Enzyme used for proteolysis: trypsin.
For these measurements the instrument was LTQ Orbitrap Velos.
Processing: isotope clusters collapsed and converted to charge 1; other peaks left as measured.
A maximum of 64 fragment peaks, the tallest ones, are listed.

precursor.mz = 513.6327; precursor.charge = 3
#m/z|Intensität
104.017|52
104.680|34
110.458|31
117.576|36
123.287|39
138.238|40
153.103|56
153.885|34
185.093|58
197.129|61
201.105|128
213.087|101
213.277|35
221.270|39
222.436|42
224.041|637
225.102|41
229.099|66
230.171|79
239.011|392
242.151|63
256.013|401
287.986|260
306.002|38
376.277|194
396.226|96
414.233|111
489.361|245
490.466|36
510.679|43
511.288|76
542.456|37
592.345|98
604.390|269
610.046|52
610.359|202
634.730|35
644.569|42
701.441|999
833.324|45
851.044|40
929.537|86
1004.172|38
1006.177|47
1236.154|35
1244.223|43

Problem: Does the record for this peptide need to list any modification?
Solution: Yes. Present: a TMT 6/10/11-plex tag on K12.

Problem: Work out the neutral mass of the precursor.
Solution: First m/z − 1.00728, then × 3: 1537.876 Da.

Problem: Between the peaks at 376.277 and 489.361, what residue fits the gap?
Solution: Spacing 113.084 -> leucine or isoleucine (L/I), residue mass 113.084.

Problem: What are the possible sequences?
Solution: LQTAPVPMPDLK(tmt), 99%

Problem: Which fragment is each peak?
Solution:
- 185.093: internal PD-28
- 197.129: internal PV
- 201.105: internal PM-28
- 213.087: internal PD
- 229.099: internal PM
- 230.171: whole tag
- 242.151: b2
- 376.277: y1
- 396.226: b4-18
- 414.233: b4
- 489.361: y2
- 511.288: b5
- 592.345: b6-18
- 604.390: y3
- 610.359: b6
- 701.441: y4
- 929.537: y6

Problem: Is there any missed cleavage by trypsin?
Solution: Zero missed sites.

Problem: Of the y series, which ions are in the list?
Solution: y1, y2, y3, y4 and y6.